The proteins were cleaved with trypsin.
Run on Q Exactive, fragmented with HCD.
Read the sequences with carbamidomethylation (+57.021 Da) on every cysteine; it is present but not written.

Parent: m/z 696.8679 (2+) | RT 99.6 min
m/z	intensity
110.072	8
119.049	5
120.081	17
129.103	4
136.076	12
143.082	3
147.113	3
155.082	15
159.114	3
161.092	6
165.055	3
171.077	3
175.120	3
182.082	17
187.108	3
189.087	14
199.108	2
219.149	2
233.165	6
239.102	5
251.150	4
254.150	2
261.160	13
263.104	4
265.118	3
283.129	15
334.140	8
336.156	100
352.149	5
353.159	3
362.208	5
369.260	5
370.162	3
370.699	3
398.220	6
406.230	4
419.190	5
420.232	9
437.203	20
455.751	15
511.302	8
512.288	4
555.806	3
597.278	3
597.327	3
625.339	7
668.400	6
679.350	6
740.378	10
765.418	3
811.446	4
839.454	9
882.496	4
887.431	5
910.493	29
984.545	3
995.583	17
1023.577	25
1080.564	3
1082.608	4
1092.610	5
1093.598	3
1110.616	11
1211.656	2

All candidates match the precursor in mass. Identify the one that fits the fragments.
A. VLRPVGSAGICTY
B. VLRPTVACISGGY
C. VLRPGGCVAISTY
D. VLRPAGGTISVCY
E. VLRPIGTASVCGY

Candidate C.

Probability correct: 0.99
Ion assignments: {"136.08": "imm Y", "182.08": "y1", "265.12": "y2-H2O", "283.13": "y2", "352.15": "y3-H2O", "369.26": "b3", "370.16": "y3", "370.70": "b7^2", "420.23": "b8^2", "455.75": "b9^2", "512.29": "b10^2", "555.81": "b11^2", "597.33": "b12-H2O^2", "740.38": "b7", "839.45": "b8", "882.50": "a9", "910.49": "b9", "995.58": "a10", "1023.58": "b10", "1082.61": "a11", "1092.61": "b11-H2O", "1093.60": "b11-NH3", "1110.62": "b11", "1211.66": "b12"}